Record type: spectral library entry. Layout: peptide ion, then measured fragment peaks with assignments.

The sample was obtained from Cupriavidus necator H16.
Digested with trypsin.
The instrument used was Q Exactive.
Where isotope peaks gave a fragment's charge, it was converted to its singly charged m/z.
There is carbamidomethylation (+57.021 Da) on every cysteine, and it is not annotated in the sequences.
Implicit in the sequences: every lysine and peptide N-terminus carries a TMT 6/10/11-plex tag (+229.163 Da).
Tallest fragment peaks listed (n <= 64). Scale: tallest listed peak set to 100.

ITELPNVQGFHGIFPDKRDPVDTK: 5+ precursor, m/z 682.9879
101.072 8 immonium Q
102.056 7 immonium E
110.072 24 immonium H
120.082 24 immonium F
136.077 33
173.151 5
175.120 11
195.089 5 HG internal
197.129 4 PV internal
212.104 26 PN internal
213.088 5 PD internal
230.171 33 cleaved tag
266.151 5
311.173 8 PNV internal
343.256 7 b1
376.277 48 y1
433.296 10
444.303 8 b2
477.325 30 y2
489.361 17
545.350 6 a3
560.399 18
573.347 55 b3
592.351 5 y3
629.303 7
629.395 8 DKR internal
631.433 12
658.435 9 a4
686.430 85 b4
778.505 10
789.477 10
871.546 6
897.526 21 b6
898.517 13
909.162 5 y20³⁺
974.457 11
974.468 11
992.473 13
996.593 11 b7
1137.529 14
1155.534 8
1158.649 6
1261.742 9
1295.702 5
1363.798 13
1365.374 8
1365.752 43
1416.863 100 y8
1499.798 12
1574.936 25
1628.908 7
1776.007 9 y11
1946.116 52 y13
1995.036 6 b16
2046.138 7
2083.175 52 y14
2230.236 9 y15
2287.266 52 y16
2398.302 52 y17-NH3
2415.327 21 y17
2425.303 10
2514.387 15 y18
2628.428 9 y19
2725.490 9 y20
How sure: 0.99

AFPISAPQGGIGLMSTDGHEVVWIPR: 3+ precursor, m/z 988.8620
101.072 16 immonium Q
104.054 18 immonium M
110.072 79 immonium H
115.087 18
120.082 30 immonium F
136.077 57
143.119 17
159.093 32 immonium W
169.098 14
169.135 13
171.114 16
173.151 18
175.120 60 y1
183.150 15
226.120 27
230.172 100 cleaved tag
255.147 17 y2-NH3
272.173 33 y2
283.142 14 PQG internal
301.209 30 b1
340.164 20 PQGG internal
376.278 65
448.278 64 b2
490.256 24
527.858 15
529.348 25
571.335 16 y4
574.379 34
603.340 45
658.414 25 b4
666.405 19
670.407 20 y5
702.408 89
727.435 17 b5-H2O
737.443 42
745.447 40 b5
769.471 18 y6
798.470 21 b6-H2O
801.478 97
816.486 83 b6
836.512 35
872.514 43
887.387 28
898.518 14 y7
935.580 18
951.484 14
973.556 17
1021.562 43
1041.582 17 b8
1048.537 14
1050.454 15
1092.598 41 y9
1095.608 37
1098.620 20 b9
1120.623 16
1149.514 16
1155.633 21 b10
1258.674 65
1296.832 56
1371.750 18
1395.704 27 y12
1490.708 21
1526.744 27 y13
1696.832 18 y15
How sure: 0.99

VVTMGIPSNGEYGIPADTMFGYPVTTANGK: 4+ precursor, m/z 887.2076
102.056 4 immonium E
104.054 5 immonium M
110.072 7
120.082 17 immonium F
136.077 36 immonium Y
141.103 6 PA-CO internal
143.119 6
168.078 5
169.099 10 PA internal
169.135 13 PV-CO internal
175.120 6
185.094 7 PS internal
197.130 9 PV internal
230.172 31 cleaved tag
280.168 5 IPS-H2O internal
284.126 30 PAD internal
298.178 5 IPS internal
299.138 7 PSN internal
301.117 5 NGE internal
329.241 12 b1
341.150 7
356.159 8 PSNG internal
367.163 13
376.278 18 y1
385.174 12 PADT internal
428.310 11 b2
433.300 23 y2
440.218 6
457.206 6
468.176 5
485.202 19 PSNGE internal
488.218 4
498.203 6
516.215 5 PADTM internal
529.358 10 b3
547.344 36 y3
557.222 4
599.391 6
618.379 17 y4
660.435 29
670.251 5
688.263 5
705.286 11
717.421 95 b5
802.510 22 a6
818.366 5
820.477 27 y6
830.504 100 b6
855.375 5
883.365 7
885.509 5
919.545 5 y7
999.574 5 y8-NH3
1016.598 75 y8
1031.566 6
1049.579 32
1162.659 6
1179.659 5 y9
1185.658 5 b10
1216.636 6
1236.686 11 y10
1314.695 5 b11
1341.707 8
2659.423 8
How sure: 0.99

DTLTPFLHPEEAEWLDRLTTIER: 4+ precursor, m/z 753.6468
101.072 4
102.056 7 immonium E
104.054 6
110.072 86 immonium H
112.088 5 immonium R-NH3
120.082 25 immonium F
136.077 14
158.094 5 y1-NH3
159.093 8 immonium W
169.098 4
169.135 5
171.114 4 TP-CO internal
175.120 38 y1
183.151 4
187.073 5
199.109 7 TP internal
217.135 5 PF-CO internal
227.104 9 PE internal
230.172 29 cleaved tag
241.084 4 EE-H2O internal
245.131 4 PF internal
259.094 7 EE internal
345.199 4 b1
354.168 8
356.148 6 PEE internal
372.178 6
376.278 22
427.186 4 PEEA internal
432.223 4
433.300 5
446.248 9 b2
447.315 4
473.258 5
559.332 12 b3
563.828 6
572.325 6
586.416 5
629.420 5
642.367 13 b4-H2O
660.003 4
660.380 38 b4
660.432 4
671.394 11
802.434 6
809.418 5
817.425 4
876.506 6 a6
888.530 11 y7
904.503 34 b6
907.959 4
920.467 4 y15-H2O²⁺
989.583 4
1017.586 17 b7
1023.549 11
1136.632 7 b8-H2O
1293.710 4
1302.727 7 y10
1502.800 5 y12
1505.803 6
1631.844 6 y13
1760.881 7 y14
1857.941 100 y15
1995.006 10 y16
3013.591 11
How sure: 0.99

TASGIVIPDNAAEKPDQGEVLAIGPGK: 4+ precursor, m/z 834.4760
155.082 2 GP internal
157.134 4 LA-CO internal
173.151 2
185.130 4 LA internal
185.166 2 IV-CO internal
213.088 7 PD internal
213.161 3 IV internal
230.171 31 cleaved tag
299.137 2
313.245 2
327.132 10 PDN internal
331.220 3 b1
341.147 5 PDQ internal
376.278 14 y1
398.169 10 PDNA internal
402.257 4 b2
433.299 18 y2
469.206 2 PDNAA internal
487.310 2 EK internal
489.289 3 b3
499.216 2
527.212 8 PDQGE internal
530.352 100 y3
546.310 13 b4
552.336 2
558.346 3 AEK internal
587.373 89 y4
626.279 5 PDQGEV internal
631.399 8 a5
659.394 42 b5
700.457 20 y5
730.469 3 a6
758.463 69 b6
771.494 10 y6
843.552 2 a7
871.547 55 b7
884.469 4
884.578 3 y7
955.506 13
983.536 2
1013.511 3
1083.625 3 b9
1084.548 2
1112.584 2
1183.619 3
1268.709 8 b11
1296.700 2
1453.711 3
1464.686 3
1481.708 13
1552.784 2
1580.777 9
1668.970 13
1693.861 2
1798.051 7 a14
1809.025 3 b14-NH3
1826.045 43 b14
2038.126 6 b16
2352.248 16 b19
2423.327 2 a20
2451.317 10 b20
2464.346 3 y20
2564.401 4 b21
2635.438 4 b22
How sure: 0.99